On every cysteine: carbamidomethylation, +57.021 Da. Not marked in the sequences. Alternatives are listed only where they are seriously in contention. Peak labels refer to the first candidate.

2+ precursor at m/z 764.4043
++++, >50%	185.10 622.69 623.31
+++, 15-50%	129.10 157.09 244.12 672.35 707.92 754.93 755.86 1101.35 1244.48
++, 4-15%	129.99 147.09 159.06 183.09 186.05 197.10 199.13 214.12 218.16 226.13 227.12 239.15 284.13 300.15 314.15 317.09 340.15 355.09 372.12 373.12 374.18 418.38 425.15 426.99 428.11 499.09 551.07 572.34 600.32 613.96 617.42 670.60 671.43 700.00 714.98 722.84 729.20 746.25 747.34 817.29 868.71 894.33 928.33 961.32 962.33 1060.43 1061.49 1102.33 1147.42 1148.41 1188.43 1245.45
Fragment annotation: 147.09 = y1 | 157.09 = a2 | 185.10 = b2 | 218.16 = y2 | 284.13 = b3 | 300.15 = y3-NH3 | 317.09 = y3 | 600.32 = y6-NH3 | 622.69 = y12(2+) | 672.35 = y13(2+) | 746.25 = y7 | 817.29 = y8 | 894.33 = b9-NH3 | 928.33 = y9-NH3 | 1060.43 = y10 | 1061.49 = y10 isotope | 1147.42 = y11 | 1148.41 = y11 isotope | 1244.48 = y12 | 1245.45 = y12 isotope
Peptide call: ALVPSDQAEQATVAK
Confidence: confident, 99%
Mods: none | Formula: C65H110N18O24 | Calculated mass: 1526.7940 Da | Precursor error: +0.0 ppm | Protein match: Protein wings apart-like (wapl, Q9W517) | Organism: Drosophila melanogaster | Stretches of unproven order: A1-L2, D6-Q7, E9-T12

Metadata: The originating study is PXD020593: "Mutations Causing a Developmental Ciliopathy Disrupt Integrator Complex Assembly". The study covers Drosophila melanogaster and Homo sapiens. Conditions of this sample: strain: S2. enzyme=trypsin. Instrument for these spectra: Orbitrap Fusion. Expect fragment mass errors of up to 0.5 m/z.